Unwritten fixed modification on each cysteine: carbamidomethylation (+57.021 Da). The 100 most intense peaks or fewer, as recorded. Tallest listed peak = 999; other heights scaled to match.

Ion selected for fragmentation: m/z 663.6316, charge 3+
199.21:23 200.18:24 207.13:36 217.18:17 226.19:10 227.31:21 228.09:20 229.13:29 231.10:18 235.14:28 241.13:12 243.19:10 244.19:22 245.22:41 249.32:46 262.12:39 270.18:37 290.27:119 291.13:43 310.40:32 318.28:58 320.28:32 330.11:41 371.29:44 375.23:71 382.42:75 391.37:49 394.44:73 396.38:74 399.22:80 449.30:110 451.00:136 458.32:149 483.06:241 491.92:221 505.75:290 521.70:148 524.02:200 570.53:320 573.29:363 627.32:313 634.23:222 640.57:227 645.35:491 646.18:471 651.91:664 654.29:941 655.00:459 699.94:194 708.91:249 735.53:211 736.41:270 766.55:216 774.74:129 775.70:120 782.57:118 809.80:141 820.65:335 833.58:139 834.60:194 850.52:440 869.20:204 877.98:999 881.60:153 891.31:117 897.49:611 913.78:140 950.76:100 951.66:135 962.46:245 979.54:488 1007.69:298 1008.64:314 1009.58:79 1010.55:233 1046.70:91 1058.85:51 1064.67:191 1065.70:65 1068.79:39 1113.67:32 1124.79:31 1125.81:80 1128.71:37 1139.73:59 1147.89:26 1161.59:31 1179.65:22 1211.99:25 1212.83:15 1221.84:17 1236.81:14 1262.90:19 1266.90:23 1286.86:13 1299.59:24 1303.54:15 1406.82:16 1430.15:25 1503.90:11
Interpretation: EHLTSVDDIENYDSTDK[Label:13C(6)15N(2)] 0.99
Precursor error: -0.4 ppm | Matched intensity: 33% | Bonds covered: 9 of 16 | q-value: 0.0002 | Measured neutral mass: 1987.873 Da
Fragment matches:
- 897.49: b8
- 979.54: y8
- 850.52: y7
- 573.29: y5
- 570.53: b10^2+
- 627.32: b11^2+
- 505.75: b9^2+
- 736.41: y6
- 708.91: b12^2+
- 962.46: y8-17
- 1010.55: b9
- 766.55: b13^2+
- 699.94: b12-18^2+
- 458.32: y4
- 809.80: b14^2+
- 782.57: b7
- 449.30: b8^2+
- 1139.73: b10
- 371.29: y3
- 270.18: y2

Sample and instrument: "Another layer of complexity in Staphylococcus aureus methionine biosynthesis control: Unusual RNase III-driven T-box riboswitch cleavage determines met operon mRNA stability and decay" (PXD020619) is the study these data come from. The sample analysed here came from Staphylococcus aureus subsp. aureus str. Newman. The sample: strain: Newman; material: cells; medium: chemically defined medium without methionine; treatment: methionine addition after methionine deprivation; dose: 10 mM methionine. Proteolysis was carried out with trypsin. Fragment masses are of low resolution, good to about 0.5 m/z.